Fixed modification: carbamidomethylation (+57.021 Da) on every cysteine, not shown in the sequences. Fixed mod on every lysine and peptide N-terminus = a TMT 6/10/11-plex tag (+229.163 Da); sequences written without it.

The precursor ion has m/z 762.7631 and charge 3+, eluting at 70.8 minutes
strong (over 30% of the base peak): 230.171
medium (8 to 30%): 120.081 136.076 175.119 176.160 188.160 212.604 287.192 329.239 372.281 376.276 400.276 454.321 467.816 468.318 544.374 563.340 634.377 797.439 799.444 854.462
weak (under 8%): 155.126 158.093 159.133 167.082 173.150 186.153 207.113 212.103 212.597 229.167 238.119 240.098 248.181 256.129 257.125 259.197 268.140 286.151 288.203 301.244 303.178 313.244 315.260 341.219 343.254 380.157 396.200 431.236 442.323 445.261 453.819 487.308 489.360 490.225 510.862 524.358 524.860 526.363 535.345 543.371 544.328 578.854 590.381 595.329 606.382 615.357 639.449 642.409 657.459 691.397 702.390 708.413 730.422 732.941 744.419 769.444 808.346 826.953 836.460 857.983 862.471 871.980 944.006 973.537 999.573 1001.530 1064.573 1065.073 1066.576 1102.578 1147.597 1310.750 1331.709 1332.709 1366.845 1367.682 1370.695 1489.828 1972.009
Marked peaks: {"y1 +R": 175.119, "y2 +Q": 303.178, "y3 +Q": 431.236, "y5 +AI": 615.357, "y6 +S": 702.390, "y7 +P": 799.444, "y8^2 +K": 578.854, "y11 +GFE": 1489.828, "y12^2 +Y": 826.953, "y13^2 +A": 862.471, "y14^2 +Y": 944.006, "b1 +G": 287.192, "b2 +I": 400.276, "b3 +Y": 563.340, "b4 +A": 634.377, "b5 +Y": 797.439, "b6 +G": 854.462, "b7 +F": 1001.530, "b9^2 +EK": 744.419, "b11^2 +PS": 836.460, "b12^2 +A": 871.980, "y1-NH3": 158.093, "y2-NH3": 286.151, "a1": 259.197, "a2": 372.281, "a3": 535.345, "a4": 606.382, "a5": 769.444, "a7": 973.537, "PSA-H2O internal": 238.119, "PSA internal": 256.129, "QQ internal": 257.125, "EK internal": 487.308, "GFEK internal": 691.397, "immonium F": 120.081, "immonium Y": 136.076, "tag ion": 230.171}
Candidates: {"GIYAYGFEKPSAIQQR": 0.99}
Modified residues: only the fixed ones | Calculated monoisotopic mass: 2285.2574 Da | Error: +4.4 ppm | Bonds covered: 15 of 15 | Order not shown by the fragments: none

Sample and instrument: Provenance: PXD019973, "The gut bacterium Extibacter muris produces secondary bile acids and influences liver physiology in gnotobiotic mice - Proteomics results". The sample analysed here came from Mus musculus. Recorded for this sample: material: liver. Digestion of the proteins employed trypsin. The instrument used was Q Exactive HF.